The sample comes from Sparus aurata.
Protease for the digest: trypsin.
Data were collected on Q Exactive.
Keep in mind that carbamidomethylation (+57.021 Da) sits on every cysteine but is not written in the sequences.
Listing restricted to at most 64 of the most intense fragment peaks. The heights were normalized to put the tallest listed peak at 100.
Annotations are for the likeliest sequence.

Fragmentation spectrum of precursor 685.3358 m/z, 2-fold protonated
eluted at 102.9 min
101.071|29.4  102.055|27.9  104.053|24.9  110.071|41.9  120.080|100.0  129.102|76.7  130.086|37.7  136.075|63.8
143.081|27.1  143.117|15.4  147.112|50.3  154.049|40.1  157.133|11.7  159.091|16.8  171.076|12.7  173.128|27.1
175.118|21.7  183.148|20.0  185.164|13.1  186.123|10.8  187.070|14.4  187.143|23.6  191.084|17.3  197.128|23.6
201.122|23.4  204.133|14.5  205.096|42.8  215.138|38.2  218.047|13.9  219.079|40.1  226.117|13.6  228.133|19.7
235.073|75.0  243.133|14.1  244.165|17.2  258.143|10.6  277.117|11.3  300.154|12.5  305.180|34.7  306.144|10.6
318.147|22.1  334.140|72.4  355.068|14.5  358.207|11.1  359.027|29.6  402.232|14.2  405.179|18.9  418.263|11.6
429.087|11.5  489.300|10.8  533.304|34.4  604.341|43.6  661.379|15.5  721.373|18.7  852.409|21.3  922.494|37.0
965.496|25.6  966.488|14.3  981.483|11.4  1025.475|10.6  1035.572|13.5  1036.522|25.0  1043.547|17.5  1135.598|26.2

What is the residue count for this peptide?
The peptide has 13 residues.

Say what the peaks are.
- y1-H2O, 129.102
- b2, 235.073
- b3, 334.140
- y1, 147.112
- y1-NH3, 130.086
- y3, 305.180
- y11, 1135.598
- y9, 965.496
- y10, 1036.522
- Imm-M, 104.053
- internal M[Oxidation]VA, 318.147
- y8, 852.409
- b4, 405.179
- y7, 721.373
- y2, 204.133
- b2-CH4SO, 171.076
- y4, 418.263
- y2-H2O, 186.123
- a3, 306.144

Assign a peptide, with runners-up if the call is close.
* SM[Oxidation]VALMDTSITGK (confident)

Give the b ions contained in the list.
b2, b3 and b4.

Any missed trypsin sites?
Zero missed sites.

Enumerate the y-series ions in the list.
y1, y2, y3, y4, y7, y8, y9, y10 and y11.

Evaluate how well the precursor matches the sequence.
Error in ppm: -4.3 (calculated m/z 685.3387).